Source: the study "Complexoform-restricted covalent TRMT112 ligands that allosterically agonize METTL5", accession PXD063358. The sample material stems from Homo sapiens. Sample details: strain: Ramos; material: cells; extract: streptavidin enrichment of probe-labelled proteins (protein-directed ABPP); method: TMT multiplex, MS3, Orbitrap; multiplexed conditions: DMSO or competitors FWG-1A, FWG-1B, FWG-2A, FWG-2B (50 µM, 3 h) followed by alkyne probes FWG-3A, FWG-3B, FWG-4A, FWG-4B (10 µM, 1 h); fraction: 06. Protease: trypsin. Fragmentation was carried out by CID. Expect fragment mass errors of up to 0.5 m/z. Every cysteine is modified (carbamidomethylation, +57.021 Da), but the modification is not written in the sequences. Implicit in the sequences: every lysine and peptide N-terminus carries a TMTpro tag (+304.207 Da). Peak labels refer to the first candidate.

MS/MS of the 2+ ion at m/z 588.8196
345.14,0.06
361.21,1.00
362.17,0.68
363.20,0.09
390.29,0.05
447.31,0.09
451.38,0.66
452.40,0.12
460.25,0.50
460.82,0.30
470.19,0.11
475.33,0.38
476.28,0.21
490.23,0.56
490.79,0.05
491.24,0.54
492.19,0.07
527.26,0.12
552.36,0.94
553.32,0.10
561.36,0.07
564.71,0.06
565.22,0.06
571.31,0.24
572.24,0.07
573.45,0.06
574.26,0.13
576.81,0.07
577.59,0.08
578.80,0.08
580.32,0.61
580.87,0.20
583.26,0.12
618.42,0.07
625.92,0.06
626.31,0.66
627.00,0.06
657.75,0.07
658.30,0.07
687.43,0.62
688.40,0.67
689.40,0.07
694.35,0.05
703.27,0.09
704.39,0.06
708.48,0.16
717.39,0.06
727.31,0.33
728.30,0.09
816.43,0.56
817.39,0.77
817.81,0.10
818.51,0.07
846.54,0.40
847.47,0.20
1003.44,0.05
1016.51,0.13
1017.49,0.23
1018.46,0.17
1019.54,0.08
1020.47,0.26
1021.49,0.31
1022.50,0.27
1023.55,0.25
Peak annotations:
| m/z | ion |
|---|---|
| 361.21 | y2 +WR |
| 490.23 | y3 +E |
| 475.33 | b2 +GI |
| 687.43 | b4 +PD |
| 816.43 | b5 +E |
| 447.31 | a2 |
First choice: GIPDEWR (fairly confident)
Monoisotopic mass: 1175.6260 Da
Precursor mass error: -1.1 ppm
Intensity explained: 21%
Bonds covered: 3 of 6
Taxon: Homo sapiens
Precursor neutral mass: 1175.625 Da
Residues the ladder does not order: G1-I2, P3-D4, W6-R7